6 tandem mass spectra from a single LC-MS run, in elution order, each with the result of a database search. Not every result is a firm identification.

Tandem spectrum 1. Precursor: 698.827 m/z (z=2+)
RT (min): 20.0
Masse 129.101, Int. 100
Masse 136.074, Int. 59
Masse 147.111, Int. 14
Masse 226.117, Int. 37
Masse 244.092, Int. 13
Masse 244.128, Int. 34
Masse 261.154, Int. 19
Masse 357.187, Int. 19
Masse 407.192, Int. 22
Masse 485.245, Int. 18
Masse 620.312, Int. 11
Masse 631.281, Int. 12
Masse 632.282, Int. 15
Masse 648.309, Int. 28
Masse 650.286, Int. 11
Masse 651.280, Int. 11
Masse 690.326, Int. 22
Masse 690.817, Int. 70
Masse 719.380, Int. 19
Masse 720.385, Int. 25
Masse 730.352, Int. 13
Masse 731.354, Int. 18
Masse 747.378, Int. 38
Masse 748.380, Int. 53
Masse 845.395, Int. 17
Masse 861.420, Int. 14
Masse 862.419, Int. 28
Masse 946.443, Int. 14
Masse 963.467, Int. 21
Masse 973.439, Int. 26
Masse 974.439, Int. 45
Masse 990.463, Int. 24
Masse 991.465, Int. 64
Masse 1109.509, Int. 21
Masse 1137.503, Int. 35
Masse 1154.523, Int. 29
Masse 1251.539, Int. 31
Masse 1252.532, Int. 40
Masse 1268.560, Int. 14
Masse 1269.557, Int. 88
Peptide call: RAEQYVNEYN[Ammonia-loss]K
Probability correct: 65%
Other possibilities: none of these, 35%
Labelled peaks: 129.101 [y1-H2O], 136.074 [imm. Y], 147.111 [y1], 226.117 [y2-H2O], 244.128 [y2], 357.187 [b3], 407.192 [y3], 485.245 [b4], 620.312 [a5], 631.281 [b5-NH3], 648.309 [b5], 719.380 [a6], 730.352 [b6-NH3], 747.378 [b6], 861.420 [b7], 973.439 [b8-NH3], 990.463 [b8]

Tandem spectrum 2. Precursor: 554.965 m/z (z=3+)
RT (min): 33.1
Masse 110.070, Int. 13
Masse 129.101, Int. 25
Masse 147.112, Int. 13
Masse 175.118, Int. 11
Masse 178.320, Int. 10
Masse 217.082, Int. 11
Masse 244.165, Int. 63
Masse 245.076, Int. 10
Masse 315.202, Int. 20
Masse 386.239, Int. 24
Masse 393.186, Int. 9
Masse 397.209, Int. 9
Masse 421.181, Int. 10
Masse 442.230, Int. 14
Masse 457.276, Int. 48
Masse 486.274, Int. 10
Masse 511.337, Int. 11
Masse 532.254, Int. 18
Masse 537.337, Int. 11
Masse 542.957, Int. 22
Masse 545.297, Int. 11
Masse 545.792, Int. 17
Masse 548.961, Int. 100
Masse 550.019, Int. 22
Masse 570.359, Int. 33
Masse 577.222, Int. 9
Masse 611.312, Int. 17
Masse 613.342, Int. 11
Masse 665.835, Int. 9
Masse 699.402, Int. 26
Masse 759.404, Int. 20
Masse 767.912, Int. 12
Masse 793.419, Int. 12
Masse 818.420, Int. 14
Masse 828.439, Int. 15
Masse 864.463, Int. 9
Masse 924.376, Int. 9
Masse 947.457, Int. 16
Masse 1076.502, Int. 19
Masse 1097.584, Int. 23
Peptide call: QH[Oxidation]GVKPTAEELAAAPK
Probability correct: 70%
Other possibilities: none of these, 30%
Labelled peaks: 110.070 [imm. H], 129.101 [y1-H2O], 147.112 [y1], 244.165 [y2], 315.202 [y3], 386.239 [y4], 421.181 [b4-NH3], 457.276 [y5], 548.961 [parent-H2O^3+], 570.359 [y6], 613.342 [y12^2+], 665.835 [b13-H2O^2+], 699.402 [y7], 759.404 [y15-NH3^2+], 767.912 [y15^2+], 818.420 [b8-NH3], 828.439 [y8], 947.457 [b9-NH3], 1076.502 [b10-NH3], 1097.584 [y11]

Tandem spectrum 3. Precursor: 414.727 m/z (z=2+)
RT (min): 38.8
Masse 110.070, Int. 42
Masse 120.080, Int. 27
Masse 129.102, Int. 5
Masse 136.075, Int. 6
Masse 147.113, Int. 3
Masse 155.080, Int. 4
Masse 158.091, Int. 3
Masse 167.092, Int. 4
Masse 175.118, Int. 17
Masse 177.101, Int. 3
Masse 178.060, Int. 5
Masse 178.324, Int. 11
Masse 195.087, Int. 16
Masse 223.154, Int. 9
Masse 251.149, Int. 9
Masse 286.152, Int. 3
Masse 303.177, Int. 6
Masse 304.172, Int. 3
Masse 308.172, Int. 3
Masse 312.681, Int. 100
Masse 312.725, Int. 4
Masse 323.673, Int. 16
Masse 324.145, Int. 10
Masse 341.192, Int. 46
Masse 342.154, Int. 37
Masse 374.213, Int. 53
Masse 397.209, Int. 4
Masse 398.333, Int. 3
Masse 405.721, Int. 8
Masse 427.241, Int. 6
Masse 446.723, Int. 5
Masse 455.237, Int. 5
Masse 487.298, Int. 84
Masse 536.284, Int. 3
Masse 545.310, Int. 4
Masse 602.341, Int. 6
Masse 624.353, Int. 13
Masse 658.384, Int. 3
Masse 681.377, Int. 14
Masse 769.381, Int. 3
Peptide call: FGHLAQR
Probability correct: 99%
Labelled peaks: 110.070 [imm. H], 120.080 [imm. F], 158.091 [y1-NH3], 167.092 [internal GH-CO], 175.118 [y1], 177.101 [a2], 195.087 [internal GH], 223.154 [internal HL-CO], 251.149 [internal HL], 286.152 [y2-NH3], 303.177 [y2], 304.172 [y5-NH3^2+], 308.172 [internal GHL], 312.681 [y5^2+], 324.145 [b3-H2O], 341.192 [y6^2+], 342.154 [b3], 374.213 [y3], 405.721 [parent-H2O^2+], 427.241 [a4], 455.237 [b4], 487.298 [y4], 624.353 [y5], 681.377 [y6]

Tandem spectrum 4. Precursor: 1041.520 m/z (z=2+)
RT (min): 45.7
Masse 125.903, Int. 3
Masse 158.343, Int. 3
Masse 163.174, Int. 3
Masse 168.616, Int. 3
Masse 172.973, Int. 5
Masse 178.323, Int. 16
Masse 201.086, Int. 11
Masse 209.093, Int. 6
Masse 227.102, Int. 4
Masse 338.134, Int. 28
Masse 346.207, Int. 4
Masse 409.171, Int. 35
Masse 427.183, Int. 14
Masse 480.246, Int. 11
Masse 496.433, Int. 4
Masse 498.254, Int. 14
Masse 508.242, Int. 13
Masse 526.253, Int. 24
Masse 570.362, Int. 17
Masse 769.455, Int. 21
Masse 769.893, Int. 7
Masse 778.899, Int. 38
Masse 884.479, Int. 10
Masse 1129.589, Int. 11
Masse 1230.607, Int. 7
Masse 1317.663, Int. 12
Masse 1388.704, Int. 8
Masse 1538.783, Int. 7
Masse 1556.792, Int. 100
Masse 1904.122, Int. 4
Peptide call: EPEAVPAASTSGTN[Deamidated]GAAPALAAK
Probability correct: 90%
Labelled peaks: 201.086 [internal EA], 209.093 [b2-H2O], 227.102 [b2], 338.134 [b3-H2O], 409.171 [b4-H2O], 427.183 [b4], 498.254 [a5], 508.242 [b5-H2O], 526.253 [b5], 570.362 [y6], 769.455 [y9], 769.893 [y18-H2O^2+], 778.899 [y18^2+], 884.479 [y10], 1129.589 [y13], 1317.663 [y15], 1388.704 [y16], 1538.783 [y18-H2O], 1556.792 [y18]

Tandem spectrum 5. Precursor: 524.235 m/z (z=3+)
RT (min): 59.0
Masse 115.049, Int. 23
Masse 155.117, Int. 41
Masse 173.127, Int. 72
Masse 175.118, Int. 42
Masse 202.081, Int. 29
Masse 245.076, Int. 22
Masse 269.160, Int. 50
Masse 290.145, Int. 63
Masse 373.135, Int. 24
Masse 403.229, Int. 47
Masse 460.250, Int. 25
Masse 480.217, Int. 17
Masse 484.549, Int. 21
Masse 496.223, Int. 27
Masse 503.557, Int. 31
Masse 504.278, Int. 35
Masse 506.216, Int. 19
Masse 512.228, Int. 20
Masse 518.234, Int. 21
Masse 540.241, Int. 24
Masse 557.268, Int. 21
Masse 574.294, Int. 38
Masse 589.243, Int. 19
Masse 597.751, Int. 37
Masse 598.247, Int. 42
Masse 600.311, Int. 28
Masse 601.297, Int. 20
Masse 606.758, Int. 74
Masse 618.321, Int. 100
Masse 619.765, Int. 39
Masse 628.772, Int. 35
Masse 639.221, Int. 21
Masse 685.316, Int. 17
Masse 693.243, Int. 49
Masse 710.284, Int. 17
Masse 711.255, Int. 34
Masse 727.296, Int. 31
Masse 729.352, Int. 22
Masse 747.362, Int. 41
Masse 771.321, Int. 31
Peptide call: GGSIDEQIENTLDR with an aluminium ion in place of three protons (+23.958 Da) (unlocalised)
Probability correct: 45%
Other possibilities: GGSLDEQIENTLDR and an aluminium ion in place of three protons (+23.958 Da), position not fixed by the fragments, 45%
I/L variants: identical fragment masses.
Labelled peaks (first sequence): 115.049 [b2], 175.118 [y1], 202.081 [b3], 290.145 [y2], 403.229 [y3], 504.278 [y4], 518.234 [parent-H2O^3+], 600.311 [y5-H2O], 601.297 [y5-NH3], 618.321 [y5], 619.765 [y10-H2O^2+], 628.772 [y10^2+], 685.316 [y11^2+], 693.243 [b7-H2O], 711.255 [b7], 729.352 [y6-H2O], 747.362 [y6]

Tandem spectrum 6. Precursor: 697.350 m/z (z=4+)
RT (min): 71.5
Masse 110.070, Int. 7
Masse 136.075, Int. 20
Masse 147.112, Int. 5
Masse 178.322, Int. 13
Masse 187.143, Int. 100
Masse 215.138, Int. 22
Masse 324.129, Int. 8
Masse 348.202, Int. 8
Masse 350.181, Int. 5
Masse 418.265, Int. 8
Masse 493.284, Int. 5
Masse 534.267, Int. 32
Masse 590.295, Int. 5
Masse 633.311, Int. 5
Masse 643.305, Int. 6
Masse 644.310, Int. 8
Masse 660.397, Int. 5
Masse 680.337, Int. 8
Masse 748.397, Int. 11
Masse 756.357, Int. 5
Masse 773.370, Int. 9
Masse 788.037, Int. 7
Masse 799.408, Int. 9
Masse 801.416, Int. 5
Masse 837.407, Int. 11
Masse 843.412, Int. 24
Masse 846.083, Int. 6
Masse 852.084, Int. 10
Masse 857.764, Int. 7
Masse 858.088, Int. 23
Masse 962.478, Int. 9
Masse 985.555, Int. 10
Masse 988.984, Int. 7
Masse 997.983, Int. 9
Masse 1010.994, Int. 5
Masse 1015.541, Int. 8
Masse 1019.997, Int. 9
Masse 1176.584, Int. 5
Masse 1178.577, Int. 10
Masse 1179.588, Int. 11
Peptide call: TLPIHADPPAYVDQSTAPEVLETGIK, carrying an aluminium ion in place of three protons (+23.958 Da) at an undetermined site
Probability correct: 40%
Other possibilities: none of these, 60%
Labelled peaks: 110.070 [imm. H], 136.075 [imm. Y], 147.112 [y1], 187.143 [a2], 215.138 [b2], 324.129 [internal HAD], 348.202 [internal PIH], 418.265 [y4], 493.284 [y9^2+], 534.267 [internal PIHAD], 660.397 [y6], 748.397 [b7], 756.357 [y14^2+], 788.037 [y22^3+], 858.088 [y24^3+], 962.478 [y18-H2O^2+], 985.555 [y9], 1010.994 [y19-H2O^2+], 1019.997 [y19^2+], 1176.584 [b11]

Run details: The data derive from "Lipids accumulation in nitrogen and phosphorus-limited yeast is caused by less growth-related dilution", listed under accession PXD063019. The study covers Yarrowia lipolytica and Rhodotorula toruloides. Recorded for this sample: strain: IFO0880; material: cells; method: label-free data-dependent acquisition, Orbitrap Fusion Lumos. The protease here was trypsin. The fragments were produced by HCD.